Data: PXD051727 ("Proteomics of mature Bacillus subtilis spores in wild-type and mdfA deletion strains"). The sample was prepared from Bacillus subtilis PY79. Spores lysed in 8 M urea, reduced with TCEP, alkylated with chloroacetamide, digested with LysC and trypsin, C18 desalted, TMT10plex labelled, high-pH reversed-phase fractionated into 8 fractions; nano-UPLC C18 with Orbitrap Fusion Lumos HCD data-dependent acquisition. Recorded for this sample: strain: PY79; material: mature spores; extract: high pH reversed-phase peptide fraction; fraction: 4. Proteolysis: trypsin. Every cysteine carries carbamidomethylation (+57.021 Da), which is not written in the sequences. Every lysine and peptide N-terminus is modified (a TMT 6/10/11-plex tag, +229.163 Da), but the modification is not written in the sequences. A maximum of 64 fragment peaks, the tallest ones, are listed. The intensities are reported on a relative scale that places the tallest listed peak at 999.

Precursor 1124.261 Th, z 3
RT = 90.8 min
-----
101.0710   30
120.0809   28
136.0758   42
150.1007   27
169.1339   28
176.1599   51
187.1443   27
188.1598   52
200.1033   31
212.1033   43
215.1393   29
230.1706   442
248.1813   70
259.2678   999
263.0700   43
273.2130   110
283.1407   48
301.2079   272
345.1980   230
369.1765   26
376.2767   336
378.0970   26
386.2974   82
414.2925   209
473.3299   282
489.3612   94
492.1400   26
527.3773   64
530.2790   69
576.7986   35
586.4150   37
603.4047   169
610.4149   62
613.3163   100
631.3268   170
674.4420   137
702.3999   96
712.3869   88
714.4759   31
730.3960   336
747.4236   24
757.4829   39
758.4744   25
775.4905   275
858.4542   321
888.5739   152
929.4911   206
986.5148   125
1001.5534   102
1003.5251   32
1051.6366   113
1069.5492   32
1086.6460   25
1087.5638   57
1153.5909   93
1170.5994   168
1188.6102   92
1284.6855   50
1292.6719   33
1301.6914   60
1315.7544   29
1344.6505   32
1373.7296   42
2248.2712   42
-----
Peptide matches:
* N[Deamidated]GQTVQAGTTIAQTIDM[Oxidation]DNLYITANIK as its M+1 isotope | fairly high, 85%
* another sequence or form | very low, 15%
Elemental formula: C139[13C]8H243N35[15N]2O50S
Calculated mass: 3368.7539 Da
Intensity explained: 57%
Backbone bonds with an ion: 17 of 26
From protein: Putative efflux system component YhbJ (yhbJ, O31593)
Assignments: imm Q 101.07; imm Y 136.08; int. TI-CO 187.14; int. QA 200.10; int. TI 215.14; cleaved tag 230.17; int. DM[Oxidation] 263.07; b_1+ 345.20; y_1+ 376.28; int. DM[Oxidation]D 378.10; y_2+ 489.36; int. DM[Oxidation]DN 492.14; b_3+ 530.28; y_3+ 603.40; b_4-H2O+ 613.32; b_4+ 631.33; y_4+ 674.44; a_5+ 702.40; b_5-H2O+ 712.39; b_5+ 730.40; y_5-H2O+ 757.48; y_5+ 775.49; b_6+ 858.45; y_6+ 888.57; b_7+ 929.49; b_8+ 986.51; y_7+ 1051.64; b_9-H2O+ 1069.55; b_9+ 1087.56; b_10-H2O+ 1170.60; b_10+ 1188.61; b_11+ 1301.69